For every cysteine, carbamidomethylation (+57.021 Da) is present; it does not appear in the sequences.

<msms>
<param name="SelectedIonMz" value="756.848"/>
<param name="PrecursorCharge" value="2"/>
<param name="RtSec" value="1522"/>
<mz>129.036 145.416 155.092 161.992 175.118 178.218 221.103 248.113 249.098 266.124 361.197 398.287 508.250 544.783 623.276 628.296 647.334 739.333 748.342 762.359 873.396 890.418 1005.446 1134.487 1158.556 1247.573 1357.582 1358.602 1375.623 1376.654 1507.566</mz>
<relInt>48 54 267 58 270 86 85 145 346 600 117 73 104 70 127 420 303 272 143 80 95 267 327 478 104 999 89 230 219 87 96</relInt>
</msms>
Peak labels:
175.118: y1
248.113: b2-H2O
249.098: b2-NH3
266.124: b2
361.197: b3-H2O
508.250: b4
623.276: b5
647.334: y5
762.359: y6
873.396: y7-NH3
890.418: y7
1005.446: y8
1134.487: y9
1247.573: y10
1358.602: y11-NH3
1375.623: y11
Candidate peptides:
- HQLEDQDTEIER | 99%
PTMs: none | Formula: C61H97N19O26 | Calculated mass: 1511.6852 Da | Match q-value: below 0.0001 | Protein match: Ras-specific guanine nucleotide-releasing factor 2 (RASGRF2, O14827) | Residues: 166-177 | Taxon: Homo sapiens | Measured neutral mass: 1511.681 Da | Residues the ladder does not order: T8-E11

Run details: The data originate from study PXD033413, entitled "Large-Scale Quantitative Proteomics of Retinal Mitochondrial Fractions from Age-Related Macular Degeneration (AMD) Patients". Biological source: Homo sapiens. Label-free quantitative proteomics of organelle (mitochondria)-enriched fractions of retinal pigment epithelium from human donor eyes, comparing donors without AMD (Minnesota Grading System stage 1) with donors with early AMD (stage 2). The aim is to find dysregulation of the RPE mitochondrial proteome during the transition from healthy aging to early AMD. Sample conditions: material: retinal pigment epithelium, organelle-enriched fraction; clinical group: early AMD (Minnesota Grading System stage 2). For digestion, trypsin was used. Instrument of acquisition: Orbitrap Fusion Lumos.